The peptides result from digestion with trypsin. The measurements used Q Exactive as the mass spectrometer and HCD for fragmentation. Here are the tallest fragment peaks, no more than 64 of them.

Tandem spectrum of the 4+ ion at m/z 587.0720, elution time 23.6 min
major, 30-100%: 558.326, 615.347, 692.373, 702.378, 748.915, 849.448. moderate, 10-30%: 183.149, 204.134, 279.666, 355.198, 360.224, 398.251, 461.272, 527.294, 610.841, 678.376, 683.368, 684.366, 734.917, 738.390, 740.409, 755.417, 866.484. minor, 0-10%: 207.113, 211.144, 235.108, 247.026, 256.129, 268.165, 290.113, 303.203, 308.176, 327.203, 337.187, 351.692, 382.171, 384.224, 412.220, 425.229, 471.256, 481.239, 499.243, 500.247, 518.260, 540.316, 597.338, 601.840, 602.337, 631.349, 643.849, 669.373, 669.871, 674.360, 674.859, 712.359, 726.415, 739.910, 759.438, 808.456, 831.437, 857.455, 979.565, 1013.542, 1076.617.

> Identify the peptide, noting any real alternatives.
  AGLREPNKPIGSYLFSGPTGVGK (high, 99%)

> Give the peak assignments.
204.134: y2
303.203: y3
360.224: y4
461.272: y5
558.326: y6
279.666: y6^2+
615.347: y7
308.176: y7^2+
702.378: y8
351.692: y8^2+
849.448: y9
425.229: y9^2+
398.251: b4
527.294: b5
738.390: b7
866.484: b8
1076.617: b10
610.841: b12^2+
692.373: b13^2+
748.915: b14^2+
540.316: y6-H2O
597.338: y7-H2O
684.366: y8-H2O
831.437: y9-H2O
601.840: b12-H2O^2+
683.368: b13-H2O^2+
739.910: b14-H2O^2+
857.455: b16-NH3^2+
183.149: int(PI-CO)
207.113: int(FS-CO)
211.144: int(PI)
235.108: int(FS)
256.129: int(GPT)
268.165: int(PIG)
355.198: int(PIGS)
412.220: int(PTGVG)
518.260: int(PIGSY)
631.349: int(PIGSYL)
602.337: b12-H2O^2+ iso1
740.409: b14-H2O^2+ iso1

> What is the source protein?
ATP-dependent clp protease ATP-binding subunit ClpA (clpA, A0A0H3C9D6), residues 491 to 513.

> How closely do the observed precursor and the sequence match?
Taking 587.0708 as the calculated m/z, the error equals +2.1 ppm.